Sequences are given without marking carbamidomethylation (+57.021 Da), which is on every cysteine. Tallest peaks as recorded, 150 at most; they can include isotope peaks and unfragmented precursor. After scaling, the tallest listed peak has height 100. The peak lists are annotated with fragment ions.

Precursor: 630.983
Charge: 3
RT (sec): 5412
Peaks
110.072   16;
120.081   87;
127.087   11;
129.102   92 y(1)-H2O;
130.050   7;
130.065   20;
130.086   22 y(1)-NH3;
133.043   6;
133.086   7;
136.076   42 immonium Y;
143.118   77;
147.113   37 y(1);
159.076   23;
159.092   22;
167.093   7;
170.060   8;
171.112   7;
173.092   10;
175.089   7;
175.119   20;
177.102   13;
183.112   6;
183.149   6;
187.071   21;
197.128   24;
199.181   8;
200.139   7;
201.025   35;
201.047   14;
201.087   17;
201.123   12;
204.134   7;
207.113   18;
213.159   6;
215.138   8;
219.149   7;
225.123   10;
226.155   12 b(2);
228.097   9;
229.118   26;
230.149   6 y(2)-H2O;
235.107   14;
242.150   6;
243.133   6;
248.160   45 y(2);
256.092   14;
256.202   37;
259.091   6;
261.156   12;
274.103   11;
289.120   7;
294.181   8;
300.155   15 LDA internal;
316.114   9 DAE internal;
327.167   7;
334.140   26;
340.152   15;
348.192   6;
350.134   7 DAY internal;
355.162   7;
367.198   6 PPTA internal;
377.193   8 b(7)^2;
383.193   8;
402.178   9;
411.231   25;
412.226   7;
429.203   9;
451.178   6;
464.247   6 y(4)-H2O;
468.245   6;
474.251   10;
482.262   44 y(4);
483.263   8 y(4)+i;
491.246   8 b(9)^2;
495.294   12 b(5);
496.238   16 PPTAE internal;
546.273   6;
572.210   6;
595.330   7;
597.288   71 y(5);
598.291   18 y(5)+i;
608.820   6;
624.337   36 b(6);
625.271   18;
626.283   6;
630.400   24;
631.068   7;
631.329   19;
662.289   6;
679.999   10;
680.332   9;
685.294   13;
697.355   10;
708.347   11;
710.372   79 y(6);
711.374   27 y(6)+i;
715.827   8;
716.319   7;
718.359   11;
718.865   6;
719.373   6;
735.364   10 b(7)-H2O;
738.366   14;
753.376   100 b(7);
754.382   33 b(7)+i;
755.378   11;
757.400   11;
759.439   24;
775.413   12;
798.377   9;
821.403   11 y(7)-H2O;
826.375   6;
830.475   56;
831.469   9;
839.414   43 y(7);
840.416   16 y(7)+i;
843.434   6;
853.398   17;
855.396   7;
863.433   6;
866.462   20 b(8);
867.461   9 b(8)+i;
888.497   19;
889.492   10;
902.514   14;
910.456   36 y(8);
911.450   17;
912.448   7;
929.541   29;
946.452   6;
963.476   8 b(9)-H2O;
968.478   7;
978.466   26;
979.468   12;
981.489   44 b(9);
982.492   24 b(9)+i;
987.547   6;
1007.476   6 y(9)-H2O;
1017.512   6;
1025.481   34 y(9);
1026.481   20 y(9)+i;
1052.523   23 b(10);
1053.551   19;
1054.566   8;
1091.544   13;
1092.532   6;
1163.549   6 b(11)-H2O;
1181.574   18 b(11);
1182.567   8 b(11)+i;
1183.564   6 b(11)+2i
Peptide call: KPPTAEELDAELDAYTK
Est. probability: 99%
Elemental formula: C83H131N19O31 | Intensity explained: 43% | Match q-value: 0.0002 | Protein match: RRM domain-containing protein (GEV33_003117, A0A8J6HRY7) | Species: Tenebrio molitor | Stretches of unproven order: K1-P2, P3-A5, A14-Y15

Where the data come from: In terms of species, the sample is from Tenebrio molitor. Experimental condition: material: ovary; time: 1 days post-eclosion. The proteins had been digested by trypsin. Instrument and fragmentation method: Q Exactive HF, HCD.